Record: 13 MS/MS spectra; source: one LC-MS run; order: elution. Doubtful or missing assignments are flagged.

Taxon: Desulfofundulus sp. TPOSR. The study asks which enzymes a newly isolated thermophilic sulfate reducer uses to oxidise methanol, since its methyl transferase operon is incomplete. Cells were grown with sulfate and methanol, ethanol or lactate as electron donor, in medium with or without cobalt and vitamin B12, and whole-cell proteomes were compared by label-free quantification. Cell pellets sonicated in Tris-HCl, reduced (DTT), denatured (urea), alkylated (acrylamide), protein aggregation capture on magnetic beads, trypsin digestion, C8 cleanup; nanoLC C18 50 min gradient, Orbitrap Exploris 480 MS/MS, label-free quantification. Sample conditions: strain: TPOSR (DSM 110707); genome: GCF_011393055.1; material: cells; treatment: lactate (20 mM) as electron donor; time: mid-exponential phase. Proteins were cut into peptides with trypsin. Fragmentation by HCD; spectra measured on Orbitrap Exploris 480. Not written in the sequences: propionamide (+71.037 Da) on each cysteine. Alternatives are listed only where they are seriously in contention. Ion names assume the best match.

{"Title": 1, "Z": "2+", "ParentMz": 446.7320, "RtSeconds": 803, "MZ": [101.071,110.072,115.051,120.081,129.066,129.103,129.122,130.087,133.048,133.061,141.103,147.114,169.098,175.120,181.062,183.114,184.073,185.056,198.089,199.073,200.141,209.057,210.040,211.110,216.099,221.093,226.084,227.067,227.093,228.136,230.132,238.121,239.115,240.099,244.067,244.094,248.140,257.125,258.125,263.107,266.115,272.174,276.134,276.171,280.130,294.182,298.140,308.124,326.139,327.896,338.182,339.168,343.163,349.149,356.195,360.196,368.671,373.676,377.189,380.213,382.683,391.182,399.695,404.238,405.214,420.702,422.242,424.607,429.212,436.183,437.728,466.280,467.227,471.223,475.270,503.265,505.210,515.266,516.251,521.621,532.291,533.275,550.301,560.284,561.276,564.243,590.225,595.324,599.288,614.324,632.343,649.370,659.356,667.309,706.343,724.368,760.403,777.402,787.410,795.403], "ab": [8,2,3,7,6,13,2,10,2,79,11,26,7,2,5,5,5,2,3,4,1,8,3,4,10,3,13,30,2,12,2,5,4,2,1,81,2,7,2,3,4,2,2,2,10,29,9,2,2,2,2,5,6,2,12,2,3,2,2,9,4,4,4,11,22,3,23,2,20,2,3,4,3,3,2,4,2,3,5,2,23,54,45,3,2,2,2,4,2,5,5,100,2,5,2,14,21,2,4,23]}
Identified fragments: 147.114 (y1 +K) | 294.182 (y2 +F) | 422.242 (y3 +Q) | 550.301 (y4 +Q) | 649.370 (y5 +V) | 244.094 (b2 +DQ) | 343.163 (b3 +V) | 471.223 (b4 +Q) | 129.103 (y1-H2O) | 130.087 (y1-NH3) | 276.171 (y2-H2O) | 405.214 (y3-NH3) | 532.291 (y4-H2O) | 533.275 (y4-NH3) | 632.343 (y5-NH3) | 760.403 (y6-NH3) | 226.084 (b2-H2O) | 227.067 (b2-NH3) | 326.139 (b3-NH3) | 216.099 (a2) | 437.728 (p-H2O²⁺) | 200.141 (QV-CO internal) | 228.136 (QV internal) | 248.140 (QF-CO internal) | 257.125 (QQ internal) | 276.134 (QF internal) | 356.195 (QVQ internal) | 503.265 (VQQF internal) | 101.071 (imm. Q) | 120.081 (imm. F)
Peptide call: DQVQQFK (secure, 99%)
Monoisotopic mass: 891.4450 Da
Backbone bonds with an ion: 5 of 6
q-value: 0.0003
Order taken from the database: D1-Q2

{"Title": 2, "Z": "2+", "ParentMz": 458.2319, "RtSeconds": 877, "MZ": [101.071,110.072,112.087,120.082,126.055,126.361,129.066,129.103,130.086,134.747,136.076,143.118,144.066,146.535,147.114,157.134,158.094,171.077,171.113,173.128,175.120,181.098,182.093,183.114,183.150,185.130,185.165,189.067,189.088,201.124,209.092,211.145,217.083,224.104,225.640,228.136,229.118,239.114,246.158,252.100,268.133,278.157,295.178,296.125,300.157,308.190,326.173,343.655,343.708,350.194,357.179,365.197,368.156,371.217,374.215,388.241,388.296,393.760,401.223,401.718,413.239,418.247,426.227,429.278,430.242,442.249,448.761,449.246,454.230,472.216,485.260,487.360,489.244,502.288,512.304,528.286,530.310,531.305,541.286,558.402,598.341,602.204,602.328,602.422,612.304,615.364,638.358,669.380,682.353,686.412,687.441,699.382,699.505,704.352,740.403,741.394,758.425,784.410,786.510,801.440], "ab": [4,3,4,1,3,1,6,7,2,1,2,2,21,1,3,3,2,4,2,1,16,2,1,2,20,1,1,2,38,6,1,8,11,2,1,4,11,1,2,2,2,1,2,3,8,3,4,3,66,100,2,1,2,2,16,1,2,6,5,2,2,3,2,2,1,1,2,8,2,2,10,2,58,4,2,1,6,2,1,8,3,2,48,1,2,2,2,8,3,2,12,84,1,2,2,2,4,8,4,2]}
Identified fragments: 175.120 (y1 +R) | 246.158 (y2 +A) | 374.215 (y3 +Q) | 489.244 (y4 +D) | 602.328 (y5 +L) | 699.382 (y6 +P) | 350.194 (y6²⁺) | 217.083 (b2 +DT) | 158.094 (y1-NH3) | 472.216 (y4-NH3) | 682.353 (y6-NH3) | 296.125 (b3-H2O) | 189.088 (a2) | 183.150 (PL-CO internal) | 201.124 (LD-CO internal) | 211.145 (PL internal) | 229.118 (LD internal) | 326.173 (PLD internal) | 357.179 (LDQ internal) | 454.230 (PLDQ internal) | 101.071 (imm. Q) | 112.087 (imm. R-NH3)
Peptide call: DTPLDQAR (secure, 99%)
Monoisotopic mass: 914.4458 Da
Backbone bonds with an ion: 6 of 7
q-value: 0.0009
Order taken from the database: D1-T2

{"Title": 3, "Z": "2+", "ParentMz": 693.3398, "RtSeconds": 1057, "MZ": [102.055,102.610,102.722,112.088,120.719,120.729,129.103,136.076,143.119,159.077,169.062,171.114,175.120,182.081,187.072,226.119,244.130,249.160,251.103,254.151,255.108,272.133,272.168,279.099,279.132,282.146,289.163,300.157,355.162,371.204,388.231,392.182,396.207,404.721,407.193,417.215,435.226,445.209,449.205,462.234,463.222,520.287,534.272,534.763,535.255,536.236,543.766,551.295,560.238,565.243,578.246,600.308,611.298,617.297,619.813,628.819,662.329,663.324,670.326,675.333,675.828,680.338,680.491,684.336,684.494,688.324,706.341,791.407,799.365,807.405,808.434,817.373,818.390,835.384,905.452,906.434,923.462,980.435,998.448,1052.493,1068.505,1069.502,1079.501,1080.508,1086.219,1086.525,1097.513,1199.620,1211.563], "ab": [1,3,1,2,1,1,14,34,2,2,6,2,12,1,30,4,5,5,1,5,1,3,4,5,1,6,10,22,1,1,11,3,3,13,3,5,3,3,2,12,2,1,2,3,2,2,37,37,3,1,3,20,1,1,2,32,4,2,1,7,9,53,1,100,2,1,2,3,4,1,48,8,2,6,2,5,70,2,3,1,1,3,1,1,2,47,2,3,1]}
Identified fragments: 175.120 (y1 +R) | 289.163 (y2 +N) | 388.231 (y3 +V) | 551.295 (y4 +Y) | 680.338 (y5 +E) | 808.434 (y6 +K) | 404.721 (y6²⁺) | 923.462 (y7 +D) | 462.234 (y7²⁺) | 1086.525 (y8 +Y) | 543.766 (y8²⁺) | 1199.620 (y9 +L) | 600.308 (y9²⁺) | 628.819 (y10²⁺ +G) | 187.072 (b2 +EG) | 300.157 (b3 +L) | 463.222 (b4 +Y) | 578.246 (b5 +D) | 706.341 (b6 +K) | 835.384 (b7 +E) | 998.448 (b8 +Y) | 1097.513 (b9 +V) | 1211.563 (b10 +N) | 272.133 (y2-NH3) | 371.204 (y3-NH3) | 534.272 (y4-NH3) | 662.329 (y5-H2O) | 791.407 (y6-NH3) | 396.207 (y6-NH3²⁺) | 905.452 (y7-H2O) | 906.434 (y7-NH3) | 1068.505 (y8-H2O) | 1069.502 (y8-NH3) | 534.763 (y8-H2O²⁺) | 535.255 (y8-NH3²⁺) | 619.813 (y10-H2O²⁺) | 169.062 (b2-H2O) | 282.146 (b3-H2O) | 445.209 (b4-H2O) | 560.238 (b5-H2O) | 817.373 (b7-H2O) | 980.435 (b8-H2O) | 1079.501 (b9-H2O) | 102.055 (a1) | 159.077 (a2) | 435.226 (a4) | 684.336 (p-H2O²⁺) | 143.119 (GL-CO internal) | 171.114 (GL internal) | 244.130 (DK internal) | 251.103 (YD-CO internal) | 279.099 (YD internal) | 392.182 (LYD internal) | 407.193 (YDK internal) | 449.205 (GLYD internal) | 536.236 (YDKE internal) | 112.088 (imm. R-NH3) | 136.076 (imm. Y) | 1080.508 (b9-H2O M+1)
Peptide call: EGLYDKEYVNR (secure, 99%)
Monoisotopic mass: 1384.6623 Da
Backbone bonds with an ion: 10 of 10
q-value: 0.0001
Order taken from the database: none

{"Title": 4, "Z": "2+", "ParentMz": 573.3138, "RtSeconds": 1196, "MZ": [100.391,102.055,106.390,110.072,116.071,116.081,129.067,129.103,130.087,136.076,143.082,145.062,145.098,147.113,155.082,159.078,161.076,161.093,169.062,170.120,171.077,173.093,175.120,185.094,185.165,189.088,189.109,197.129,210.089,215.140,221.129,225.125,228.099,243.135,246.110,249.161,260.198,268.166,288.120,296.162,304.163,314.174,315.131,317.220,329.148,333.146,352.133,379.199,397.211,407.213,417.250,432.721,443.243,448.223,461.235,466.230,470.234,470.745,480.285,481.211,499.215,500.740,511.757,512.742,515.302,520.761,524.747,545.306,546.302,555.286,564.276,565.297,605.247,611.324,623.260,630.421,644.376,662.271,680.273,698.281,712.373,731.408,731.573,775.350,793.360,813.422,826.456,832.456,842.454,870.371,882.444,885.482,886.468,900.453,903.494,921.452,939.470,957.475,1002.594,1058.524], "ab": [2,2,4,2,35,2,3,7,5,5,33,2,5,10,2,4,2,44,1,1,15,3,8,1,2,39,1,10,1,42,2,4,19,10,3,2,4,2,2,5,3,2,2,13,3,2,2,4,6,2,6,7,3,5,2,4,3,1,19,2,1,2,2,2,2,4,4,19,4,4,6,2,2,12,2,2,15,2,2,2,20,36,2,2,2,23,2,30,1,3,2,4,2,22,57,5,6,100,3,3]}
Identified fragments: 175.120 (y1 +R) | 304.163 (y2 +E) | 417.250 (y3 +I) | 545.306 (y4 +Q) | 644.376 (y5 +V) | 731.408 (y6 +S) | 832.456 (y7 +T) | 903.494 (y8 +A) | 243.135 (b2 +EI) | 314.174 (b3 +A) | 885.482 (y8-H2O) | 886.468 (y8-NH3) | 443.243 (y8-H2O²⁺) | 225.125 (b2-H2O) | 296.162 (b3-H2O) | 397.211 (b4-H2O) | 102.055 (a1) | 215.140 (a2)
Peptide call: EIATSVQIER (secure, 99%)
Monoisotopic mass: 1144.6088 Da
Backbone bonds with an ion: 8 of 9
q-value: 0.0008
Order taken from the database: E1-I2

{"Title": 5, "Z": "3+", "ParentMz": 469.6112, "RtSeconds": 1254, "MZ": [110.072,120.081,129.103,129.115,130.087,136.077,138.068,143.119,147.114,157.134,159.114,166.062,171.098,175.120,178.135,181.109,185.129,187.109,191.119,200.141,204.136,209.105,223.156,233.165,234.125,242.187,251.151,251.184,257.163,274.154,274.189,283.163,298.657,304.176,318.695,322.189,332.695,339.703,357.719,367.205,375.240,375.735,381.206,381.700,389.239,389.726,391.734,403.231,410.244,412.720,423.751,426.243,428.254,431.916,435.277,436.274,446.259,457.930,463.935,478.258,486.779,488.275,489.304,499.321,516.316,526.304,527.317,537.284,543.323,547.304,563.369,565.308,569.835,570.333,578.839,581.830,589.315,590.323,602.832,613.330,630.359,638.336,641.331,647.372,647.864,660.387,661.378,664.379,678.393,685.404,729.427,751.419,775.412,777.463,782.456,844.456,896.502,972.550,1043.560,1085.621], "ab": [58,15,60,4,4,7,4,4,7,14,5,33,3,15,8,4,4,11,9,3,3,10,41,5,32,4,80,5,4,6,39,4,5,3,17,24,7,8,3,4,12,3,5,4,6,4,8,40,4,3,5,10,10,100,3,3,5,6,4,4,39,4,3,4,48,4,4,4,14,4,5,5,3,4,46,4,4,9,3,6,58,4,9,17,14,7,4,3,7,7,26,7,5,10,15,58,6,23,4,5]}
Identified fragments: 175.120 (y1 +R) | 274.189 (y2 +V) | 403.231 (y3 +E) | 516.316 (y4 +L) | 630.359 (y5 +N) | 729.427 (y6 +V) | 844.456 (y7 +D) | 972.550 (y8 +K) | 486.779 (y8²⁺) | 1085.621 (y9 +L) | 543.323 (y9²⁺) | 578.839 (y10²⁺ +A) | 647.372 (y11²⁺ +H) | 431.916 (y11³⁺) | 251.151 (b2 +LH) | 322.189 (b3 +A) | 435.277 (b4 +L) | 563.369 (b5 +K) | 678.393 (b6 +D) | 339.703 (b6²⁺) | 777.463 (b7 +V) | 389.239 (b7²⁺) | 446.259 (b8²⁺ +N) | 257.163 (y2-NH3) | 613.330 (y5-NH3) | 569.835 (y10-H2O²⁺) | 570.333 (y10-NH3²⁺) | 304.176 (b3-H2O) | 660.387 (b6-H2O) | 661.378 (b6-NH3) | 223.156 (a2) | 463.935 (p-NH3³⁺) | 157.134 (AL-CO internal) | 181.109 (HA-CO internal) | 185.129 (AL internal) | 209.105 (HA internal) | 242.187 (LK internal) | 428.254 (ALKD internal) | 110.072 (imm. H) | 129.115 (imm. R)
Peptide call: LHALKDVNLEVR (secure, 99%)
Monoisotopic mass: 1405.8041 Da
Backbone bonds with an ion: 11 of 11
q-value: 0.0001
Order taken from the database: none

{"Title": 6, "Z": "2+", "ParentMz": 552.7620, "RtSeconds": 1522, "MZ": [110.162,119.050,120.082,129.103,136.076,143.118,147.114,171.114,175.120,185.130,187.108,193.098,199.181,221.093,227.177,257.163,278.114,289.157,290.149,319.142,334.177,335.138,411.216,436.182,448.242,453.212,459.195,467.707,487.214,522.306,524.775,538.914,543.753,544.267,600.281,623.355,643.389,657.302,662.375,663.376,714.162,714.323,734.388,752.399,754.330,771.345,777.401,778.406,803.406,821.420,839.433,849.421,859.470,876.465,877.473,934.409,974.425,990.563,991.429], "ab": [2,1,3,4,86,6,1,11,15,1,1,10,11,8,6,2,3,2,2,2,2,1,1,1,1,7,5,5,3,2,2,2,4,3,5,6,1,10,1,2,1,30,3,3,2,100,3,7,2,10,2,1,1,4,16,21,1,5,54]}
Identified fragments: 175.120 (y1 +R) | 290.149 (y2 +D) | 453.212 (y3 +Y) | 600.281 (y4 +F) | 657.302 (y5 +G) | 714.323 (y6 +G) | 771.345 (y7 +G) | 934.409 (y8 +Y) | 467.707 (y8²⁺) | 991.429 (y9 +G) | 171.114 (b2 +LG) | 334.177 (b3 +Y) | 436.182 (y3-NH3) | 459.195 (y8-NH3²⁺) | 487.214 (y9-H2O²⁺) | 143.118 (a2) | 543.753 (p-H2O²⁺) | 193.098 (GY-CO internal) | 221.093 (GY internal) | 278.114 (GYG internal) | 319.142 (GGGF internal) | 335.138 (GYGG internal) | 120.082 (imm. F) | 136.076 (imm. Y)
Peptide call: LGYGGGFYDR (secure, 99%)
Monoisotopic mass: 1103.5036 Da
Backbone bonds with an ion: 9 of 9
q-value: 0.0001
Order taken from the database: none
Another precursor seems to contribute: ILVDTLTAEK/2 at m/z 551.82, with 147.114 (y1) | 227.177 (b2) | 448.242 (y4) | 662.375 (y6) | 777.401 (y7) | 876.465 (y8)

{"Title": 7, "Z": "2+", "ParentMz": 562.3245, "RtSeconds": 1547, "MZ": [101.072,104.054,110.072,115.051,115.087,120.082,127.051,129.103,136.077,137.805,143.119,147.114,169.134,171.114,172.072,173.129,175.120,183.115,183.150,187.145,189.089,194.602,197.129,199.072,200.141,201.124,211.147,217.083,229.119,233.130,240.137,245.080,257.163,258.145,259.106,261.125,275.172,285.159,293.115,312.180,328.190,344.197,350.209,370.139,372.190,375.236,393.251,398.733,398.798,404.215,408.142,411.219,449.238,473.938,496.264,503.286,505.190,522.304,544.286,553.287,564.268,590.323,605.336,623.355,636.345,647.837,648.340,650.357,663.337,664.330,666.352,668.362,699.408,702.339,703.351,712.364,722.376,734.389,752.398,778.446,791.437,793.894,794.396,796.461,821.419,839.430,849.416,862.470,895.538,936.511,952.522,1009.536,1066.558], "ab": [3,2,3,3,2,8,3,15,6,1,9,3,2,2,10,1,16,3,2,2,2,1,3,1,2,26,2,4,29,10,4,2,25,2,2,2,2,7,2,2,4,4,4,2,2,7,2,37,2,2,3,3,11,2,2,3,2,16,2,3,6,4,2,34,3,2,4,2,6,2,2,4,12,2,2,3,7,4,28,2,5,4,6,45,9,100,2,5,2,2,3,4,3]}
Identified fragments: 147.114 (y1 +K) | 275.172 (y2 +Q) | 404.215 (y3 +E) | 503.286 (y4 +V) | 699.408 (y6 +PV) | 350.209 (y6²⁺) | 796.461 (y7 +P) | 398.733 (y7²⁺) | 895.538 (y8 +V) | 229.119 (b2 +DL) | 328.190 (b3 +V) | 129.103 (y1-H2O) | 257.163 (y2-H2O) | 258.145 (y2-NH3) | 778.446 (y7-H2O) | 201.124 (a2) | 393.251 (VPPV internal) | 650.357 (PPVVEQ internal) | 101.072 (imm. Q)
Peptide call: DLVPPVVEQK (secure, 99%)
Monoisotopic mass: 1122.6285 Da
Backbone bonds with an ion: 7 of 9
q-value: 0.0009
Order taken from the database: D1-L2, P5-V6
Another precursor seems to contribute: GGGLSETFTVR/2 at m/z 562.29, with 115.051 (b2) | 172.072 (b3) | 175.120 (y1) | 285.159 (b4) | 372.190 (b5) | 375.236 (y3) | 522.304 (y4) | 623.355 (y5) | 752.398 (y6) | 839.430 (y7) | 1009.536 (y9) | 1066.558 (y10)

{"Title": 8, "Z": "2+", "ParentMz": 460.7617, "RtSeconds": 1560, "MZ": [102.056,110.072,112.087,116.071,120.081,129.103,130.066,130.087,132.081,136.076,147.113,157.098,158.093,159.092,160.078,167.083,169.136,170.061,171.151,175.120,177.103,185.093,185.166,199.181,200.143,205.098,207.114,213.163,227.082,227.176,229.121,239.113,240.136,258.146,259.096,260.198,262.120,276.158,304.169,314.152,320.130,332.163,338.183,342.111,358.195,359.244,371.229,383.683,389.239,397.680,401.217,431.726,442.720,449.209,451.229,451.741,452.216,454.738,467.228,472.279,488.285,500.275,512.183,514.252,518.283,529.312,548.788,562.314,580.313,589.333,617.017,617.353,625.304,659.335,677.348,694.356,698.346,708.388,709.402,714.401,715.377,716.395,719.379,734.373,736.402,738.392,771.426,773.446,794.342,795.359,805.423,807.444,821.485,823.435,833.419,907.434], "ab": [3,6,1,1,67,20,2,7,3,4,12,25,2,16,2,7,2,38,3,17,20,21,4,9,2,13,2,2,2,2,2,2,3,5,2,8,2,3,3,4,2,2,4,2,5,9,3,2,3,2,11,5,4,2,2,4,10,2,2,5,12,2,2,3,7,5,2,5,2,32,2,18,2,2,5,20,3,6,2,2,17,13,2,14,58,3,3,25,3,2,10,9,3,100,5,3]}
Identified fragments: 147.113 (y1 +K) | 260.198 (y2 +L) | 389.239 (y3 +E) | 518.283 (y4 +E) | 617.353 (y5 +V) | 773.446 (y7 +GV) | 205.098 (b2 +FG) | 304.169 (b3 +V) | 129.103 (y1-H2O) | 130.087 (y1-NH3) | 371.229 (y3-H2O) | 500.275 (y4-H2O) | 177.103 (a2) | 102.056 (imm. E) | 120.081 (imm. F)
Peptide call: FGVVEELK (secure, 99%)
Monoisotopic mass: 919.5015 Da
Backbone bonds with an ion: 7 of 7
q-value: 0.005
Order taken from the database: none

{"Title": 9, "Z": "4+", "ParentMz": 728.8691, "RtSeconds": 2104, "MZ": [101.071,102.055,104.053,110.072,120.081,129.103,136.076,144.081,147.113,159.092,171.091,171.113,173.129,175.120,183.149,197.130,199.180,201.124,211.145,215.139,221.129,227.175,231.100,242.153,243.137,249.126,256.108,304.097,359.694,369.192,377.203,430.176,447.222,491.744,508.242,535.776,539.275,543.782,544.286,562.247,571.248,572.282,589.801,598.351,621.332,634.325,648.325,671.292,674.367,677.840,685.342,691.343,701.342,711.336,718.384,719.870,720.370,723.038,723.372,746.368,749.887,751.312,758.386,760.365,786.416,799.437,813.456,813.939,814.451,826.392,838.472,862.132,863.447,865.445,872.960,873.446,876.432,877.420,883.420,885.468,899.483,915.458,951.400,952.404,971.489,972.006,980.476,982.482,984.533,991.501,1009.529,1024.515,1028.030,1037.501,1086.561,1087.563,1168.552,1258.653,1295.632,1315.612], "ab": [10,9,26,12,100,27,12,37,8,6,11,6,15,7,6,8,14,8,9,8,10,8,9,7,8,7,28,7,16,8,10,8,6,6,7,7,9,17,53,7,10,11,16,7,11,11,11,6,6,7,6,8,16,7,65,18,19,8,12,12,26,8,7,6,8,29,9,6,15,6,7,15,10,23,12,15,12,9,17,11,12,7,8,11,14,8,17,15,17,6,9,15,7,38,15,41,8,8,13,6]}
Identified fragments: 147.113 (y1 +K) | 377.203 (y3 +TE) | 508.242 (y4 +M) | 621.332 (y5 +L) | 718.384 (y6 +P) | 359.694 (y6²⁺) | 865.445 (y7 +F) | 980.476 (y8 +D) | 1037.501 (y9 +G) | 1168.552 (y10 +M) | 1315.612 (y11 +F) | 227.175 (b2 +LI) | 598.351 (b5 +NKE) | 885.468 (b8 +TGE) | 984.533 (b9 +V) | 749.887 (b13²⁺) | 799.437 (b14²⁺ +V) | 872.960 (b15²⁺ +F) | 1024.515 (b18²⁺ +MGD) | 129.103 (y1-H2O) | 701.342 (y6-NH3) | 199.180 (a2) | 971.489 (p³⁺) | 304.097 (MGD internal) | 101.071 (imm. Q) | 102.055 (imm. E) | 104.053 (imm. M) | 120.081 (imm. F)
Peptide call: LINKETGEVKEQEVFMGDFPLMTEK (secure, 99%)
Monoisotopic mass: 2911.4347 Da
Backbone bonds with an ion: 15 of 24
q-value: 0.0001
Order taken from the database: N3-E5, T6-E8, K10-E13, T23-E24

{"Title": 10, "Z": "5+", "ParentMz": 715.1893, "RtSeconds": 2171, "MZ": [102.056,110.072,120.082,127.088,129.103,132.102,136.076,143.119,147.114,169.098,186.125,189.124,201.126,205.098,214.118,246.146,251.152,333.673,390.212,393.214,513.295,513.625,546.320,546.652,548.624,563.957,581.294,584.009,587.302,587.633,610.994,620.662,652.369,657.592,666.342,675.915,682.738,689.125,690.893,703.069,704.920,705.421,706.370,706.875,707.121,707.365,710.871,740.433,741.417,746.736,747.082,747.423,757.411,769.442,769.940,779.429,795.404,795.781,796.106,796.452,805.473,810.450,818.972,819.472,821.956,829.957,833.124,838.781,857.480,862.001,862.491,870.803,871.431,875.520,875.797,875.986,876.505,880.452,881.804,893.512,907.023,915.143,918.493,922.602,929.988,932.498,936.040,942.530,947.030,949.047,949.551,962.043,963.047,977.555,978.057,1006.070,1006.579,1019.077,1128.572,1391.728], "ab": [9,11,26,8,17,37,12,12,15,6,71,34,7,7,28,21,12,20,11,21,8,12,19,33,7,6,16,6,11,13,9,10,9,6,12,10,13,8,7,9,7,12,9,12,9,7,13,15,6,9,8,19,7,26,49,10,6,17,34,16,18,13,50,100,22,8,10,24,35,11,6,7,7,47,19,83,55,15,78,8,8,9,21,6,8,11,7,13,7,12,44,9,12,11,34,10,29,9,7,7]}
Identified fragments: 147.114 (y1 +K) | 922.602 (y9) | 675.915 (y13²⁺) | 740.433 (y14²⁺ +E) | 821.956 (y15²⁺ +Y) | 857.480 (y16²⁺ +A) | 907.023 (y17²⁺ +V) | 942.530 (y18²⁺ +A) | 666.342 (b6) | 333.673 (b6²⁺) | 779.429 (b7 +L) | 390.212 (b7²⁺) | 880.452 (b16²⁺) | 587.302 (b16³⁺) | 929.988 (b17²⁺ +V) | 129.103 (y1-H2O) | 871.431 (b16-H2O²⁺) | 102.056 (imm. E) | 110.072 (imm. H) | 120.082 (imm. F) | 136.076 (imm. Y) | 587.633 (b16³⁺ M+1)
Peptide call: RVDSAHLPTKYGDFTAVAYESLLDGKGHLALVK (probable, 90%)
Monoisotopic mass: 3570.8835 Da
Backbone bonds with an ion: 10 of 32
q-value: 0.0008
Order taken from the database: R1-H6, P8-T15, S21-D24, G25-V32

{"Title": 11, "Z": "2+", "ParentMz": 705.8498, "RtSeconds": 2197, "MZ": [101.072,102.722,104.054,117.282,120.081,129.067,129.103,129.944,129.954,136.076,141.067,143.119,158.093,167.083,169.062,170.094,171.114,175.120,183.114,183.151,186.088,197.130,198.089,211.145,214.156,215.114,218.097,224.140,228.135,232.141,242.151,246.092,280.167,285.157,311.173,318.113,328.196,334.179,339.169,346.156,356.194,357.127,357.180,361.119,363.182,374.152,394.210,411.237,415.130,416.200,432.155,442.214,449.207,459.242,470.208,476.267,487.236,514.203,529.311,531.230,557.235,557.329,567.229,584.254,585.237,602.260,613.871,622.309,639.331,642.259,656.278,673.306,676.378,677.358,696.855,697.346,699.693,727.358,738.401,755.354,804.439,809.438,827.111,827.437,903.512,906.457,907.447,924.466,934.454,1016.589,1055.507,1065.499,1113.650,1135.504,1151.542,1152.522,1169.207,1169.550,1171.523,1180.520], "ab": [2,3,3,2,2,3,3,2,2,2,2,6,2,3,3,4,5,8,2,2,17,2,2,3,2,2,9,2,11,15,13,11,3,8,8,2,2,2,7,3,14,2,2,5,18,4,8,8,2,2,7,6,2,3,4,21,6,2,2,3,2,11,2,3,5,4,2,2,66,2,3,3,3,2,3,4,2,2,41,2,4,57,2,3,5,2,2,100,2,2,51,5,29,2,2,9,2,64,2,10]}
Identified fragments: 175.120 (y1 +R) | 232.141 (y2 +G) | 363.182 (y3 +M) | 476.267 (y4 +L) | 639.331 (y5 +Y) | 738.401 (y6 +V) | 809.438 (y7 +A) | 924.466 (y8 +D) | 1055.507 (y9 +M) | 1169.550 (y10 +N) | 129.067 (b2 +AG) | 242.151 (b3 +I) | 356.194 (b4 +N) | 487.236 (b5 +M) | 602.260 (b6 +D) | 673.306 (b7 +A) | 158.093 (y1-NH3) | 215.114 (y2-NH3) | 346.156 (y3-NH3) | 459.242 (y4-NH3) | 622.309 (y5-NH3) | 906.457 (y8-H2O) | 907.447 (y8-NH3) | 1151.542 (y10-H2O) | 1152.522 (y10-NH3) | 224.140 (b3-H2O) | 339.169 (b4-NH3) | 470.208 (b5-NH3) | 584.254 (b6-H2O) | 585.237 (b6-NH3) | 656.278 (b7-NH3) | 101.072 (a2) | 214.156 (a3) | 143.119 (GI-CO internal) | 171.114 (GI internal) | 218.097 (NM-CO internal) | 228.135 (IN internal) | 246.092 (NM internal) | 285.157 (GIN internal) | 318.113 (MDA internal) | 334.179 (AVY internal) | 361.119 (NMD internal) | 416.200 (GINM internal) | 432.155 (NMDA internal) | 449.207 (DAVY internal) | 104.054 (imm. M) | 136.076 (imm. Y)
Peptide call: AGINMDAVYLMGR (secure, 99%)
Monoisotopic mass: 1409.6795 Da
Backbone bonds with an ion: 11 of 12
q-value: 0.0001
Order taken from the database: A1-G2

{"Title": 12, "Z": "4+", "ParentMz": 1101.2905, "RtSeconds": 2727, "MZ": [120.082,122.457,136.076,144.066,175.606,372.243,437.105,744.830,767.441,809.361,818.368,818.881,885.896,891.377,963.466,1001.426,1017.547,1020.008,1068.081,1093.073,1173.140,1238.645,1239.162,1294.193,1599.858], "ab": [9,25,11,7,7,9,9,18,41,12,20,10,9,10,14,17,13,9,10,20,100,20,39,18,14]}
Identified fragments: 767.441 (y7) | 1599.858 (y15) | 1017.547 (y19²⁺) | 1068.081 (y20²⁺ +T) | 1173.140 (y22²⁺ +PI) | 1238.645 (y23²⁺ +M) | 1001.426 (b8) | 744.830 (b12²⁺) | 818.368 (b13²⁺ +F) | 1294.193 (y24-NH3²⁺) | 809.361 (b13-H2O²⁺) | 891.377 (b14-NH3²⁺) | 120.082 (imm. F) | 136.076 (imm. Y)
Peptide call: EGWQEAHYPYLNFYQMPITPVTHPDGSTLYVPVELPGR (uncertain, 60%)

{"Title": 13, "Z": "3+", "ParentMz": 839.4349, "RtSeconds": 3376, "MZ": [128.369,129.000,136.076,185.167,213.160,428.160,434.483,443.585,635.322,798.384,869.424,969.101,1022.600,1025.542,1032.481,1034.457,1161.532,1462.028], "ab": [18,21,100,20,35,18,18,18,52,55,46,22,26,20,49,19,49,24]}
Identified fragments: 635.322 (y5) | 798.384 (y6 +Y) | 869.424 (y7 +A) | 1032.481 (y8 +Y) | 1161.532 (y9 +E) | 213.160 (b2 +IV) | 1022.600 (b11) | 185.167 (a2) | 136.076 (imm. Y)
Peptide call: IVIDPSVGALGYGIEYAYSIMER (probable, 90%)
Monoisotopic mass: 2515.2669 Da
Backbone bonds with an ion: 7 of 22
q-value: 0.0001
Order taken from the database: I1-V2, I3-G11, Y12-I14, S19-R23